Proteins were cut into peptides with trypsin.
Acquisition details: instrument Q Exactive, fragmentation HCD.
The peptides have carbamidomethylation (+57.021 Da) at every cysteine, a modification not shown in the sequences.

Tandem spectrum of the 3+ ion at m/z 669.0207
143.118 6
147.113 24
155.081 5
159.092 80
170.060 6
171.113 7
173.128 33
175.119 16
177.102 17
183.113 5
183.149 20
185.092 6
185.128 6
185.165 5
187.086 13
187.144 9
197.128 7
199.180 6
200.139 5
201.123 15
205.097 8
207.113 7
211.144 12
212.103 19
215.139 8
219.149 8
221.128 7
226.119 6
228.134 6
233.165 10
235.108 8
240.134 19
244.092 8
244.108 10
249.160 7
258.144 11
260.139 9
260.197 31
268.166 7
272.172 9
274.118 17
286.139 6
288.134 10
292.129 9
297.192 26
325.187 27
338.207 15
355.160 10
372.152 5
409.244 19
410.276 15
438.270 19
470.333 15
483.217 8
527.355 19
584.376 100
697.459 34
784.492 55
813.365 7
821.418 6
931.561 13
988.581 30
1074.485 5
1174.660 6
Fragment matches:
m/z 147.113: y1
m/z 260.197: y2
m/z 187.144: y3^2
m/z 470.333: y4
m/z 527.355: y5
m/z 584.376: y6
m/z 697.459: y7
m/z 784.492: y8
m/z 931.561: y9
m/z 988.581: y10
m/z 1174.660: y11
m/z 258.144: b2
m/z 1074.485: b9
m/z 240.134: b2-H2O
m/z 355.160: b3-H2O
m/z 483.217: b4-H2O
m/z 813.365: b7-H2O
m/z 143.118: int. LG-CO
m/z 155.081: int. GP
m/z 171.113: int. LG
m/z 173.128: int. SL-CO
m/z 177.102: int. GF-CO
m/z 183.113: int. SL-H2O
m/z 183.149: int. PI-CO
m/z 201.123: int. SL
m/z 205.097: int. GF
m/z 207.113: int. FS-CO
m/z 211.144: int. PI
m/z 212.103: int. GGP
m/z 228.134: int. LGG
m/z 235.108: int. FS
m/z 244.092: int. DQ
m/z 244.108: int. WG
m/z 260.139: int. TW-CO
m/z 268.166: int. GPI
m/z 274.118: int. GFS-H2O
m/z 288.134: int. TW
m/z 292.129: int. GFS
m/z 325.187: int. LGGP
m/z 372.152: int. DQQ
m/z 159.092: imm. W
Proposed peptide: EKDQQTTWGFSLGGPIIK 0.99
Mods: none | Precursor mass error: +4.3 ppm | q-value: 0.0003